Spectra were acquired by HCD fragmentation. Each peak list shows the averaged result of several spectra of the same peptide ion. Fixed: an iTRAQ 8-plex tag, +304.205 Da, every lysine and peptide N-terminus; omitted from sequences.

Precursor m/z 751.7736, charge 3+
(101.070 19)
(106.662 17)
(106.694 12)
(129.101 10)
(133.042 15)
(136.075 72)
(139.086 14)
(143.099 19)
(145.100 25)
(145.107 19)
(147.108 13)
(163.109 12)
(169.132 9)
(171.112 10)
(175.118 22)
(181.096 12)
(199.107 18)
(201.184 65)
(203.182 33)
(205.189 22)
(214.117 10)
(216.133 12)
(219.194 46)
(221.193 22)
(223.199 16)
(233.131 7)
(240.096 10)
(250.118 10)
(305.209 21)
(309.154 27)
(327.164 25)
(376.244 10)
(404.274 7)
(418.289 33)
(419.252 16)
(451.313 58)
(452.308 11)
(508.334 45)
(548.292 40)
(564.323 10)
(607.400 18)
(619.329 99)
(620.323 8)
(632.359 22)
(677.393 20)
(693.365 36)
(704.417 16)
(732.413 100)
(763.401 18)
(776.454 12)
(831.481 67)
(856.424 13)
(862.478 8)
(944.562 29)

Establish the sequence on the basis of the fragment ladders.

The neutral mass of the precursor (m/z 751.7736, 3+) is 2252.299 Da.

Here is the y series, read from the C-terminus and starting from water plus a proton (19.018):
y1 451.313: +432.295 = K(+304.21)
y2 508.334: +57.021 = G
y3 607.400: +99.066 = V
Last y ion to whole peptide (MH+): 1645.91 = residues not identified by this step

In the b series, reading runs from the N-terminus and begins at a proton (1.007):
b1 419.252: +418.245 = N with the terminal +304.21
b2 548.292: +129.040 = E
b3 619.329: +71.037 = A
b4 732.413: +113.084 = L/I
b5 831.481: +99.068 = V
b6 944.562: +113.081 = L/I

Joining the ladders at b 944.562 and y 607.400: 702.35 = residues not identified by this step

Partial sequence: NEALVL{702.35}VGK. Read L as L or I.

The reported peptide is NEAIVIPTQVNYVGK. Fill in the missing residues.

PTQVNY accounts for the 702.35 gap (calc. 702.334).
Total: 2252.299 Da calculated, 2252.299 Da from the precursor.

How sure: 99%
Peak labels: {"imm(Q)": 101.07, "imm(Y)": 136.08, "int(PT-CO)": 171.11, "int(PT-H2O)": 181.10, "int(PT)": 199.11, "int(VN)": 214.12, "tag ion": 305.21, "int(PTQ-H2O)": 309.15, "int(PTQ)": 327.16, "b1": 419.25, "y1": 451.31, "y2": 508.33, "b2": 548.29, "y3": 607.40, "b3": 619.33, "b3+i": 620.32, "a4": 704.42, "b4": 732.41, "b5": 831.48, "b6": 944.56}